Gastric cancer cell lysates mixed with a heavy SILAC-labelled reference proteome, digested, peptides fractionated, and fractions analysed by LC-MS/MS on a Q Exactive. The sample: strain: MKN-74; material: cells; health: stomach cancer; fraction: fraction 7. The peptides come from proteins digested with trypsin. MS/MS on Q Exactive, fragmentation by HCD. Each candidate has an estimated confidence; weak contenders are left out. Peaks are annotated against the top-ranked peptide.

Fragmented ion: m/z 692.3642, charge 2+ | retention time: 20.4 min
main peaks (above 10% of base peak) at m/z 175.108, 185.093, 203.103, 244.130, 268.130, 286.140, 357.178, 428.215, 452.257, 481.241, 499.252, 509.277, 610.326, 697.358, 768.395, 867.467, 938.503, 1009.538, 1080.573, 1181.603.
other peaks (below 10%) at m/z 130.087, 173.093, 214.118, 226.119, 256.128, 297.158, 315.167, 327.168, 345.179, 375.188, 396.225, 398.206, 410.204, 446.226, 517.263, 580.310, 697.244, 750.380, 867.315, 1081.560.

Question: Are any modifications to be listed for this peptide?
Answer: Yes: a heavy SILAC label on R15.

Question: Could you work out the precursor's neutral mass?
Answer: 1382.714 Da, calculated as (m/z − 1.00728) × 2.

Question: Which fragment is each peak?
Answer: 173.093 = int(TA) | 175.108 = a2 | 185.093 = b2-H2O | 203.103 = b2 | 214.118 = int(AAA) | 226.119 = int(TAA-H2O) | 244.130 = int(TAA) | 256.128 = int(TGP) | 286.140 = b3-H2O | 315.167 = int(TAAA) | 345.179 = int(TTAA) | 357.178 = b4-H2O | 375.188 = b4 | 428.215 = b5-H2O | 446.226 = b5 | 452.257 = y4 | 499.252 = b6-H2O | 509.277 = y5 | 517.263 = b6 | 610.326 = y6 | 697.358 = y7 | 750.380 = y8-H2O | 768.395 = y8 | 867.467 = y9 | 938.503 = y10 | 1009.538 = y11 | 1080.573 = y12

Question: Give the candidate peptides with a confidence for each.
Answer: TTTAAAVASTGPSSR[Label:13C(6)]
Certainty: 99%
Competing matches: none

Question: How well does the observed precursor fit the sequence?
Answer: The mass error is +3.0 ppm, as the calculated m/z is 692.3621.

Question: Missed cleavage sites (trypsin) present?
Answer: None.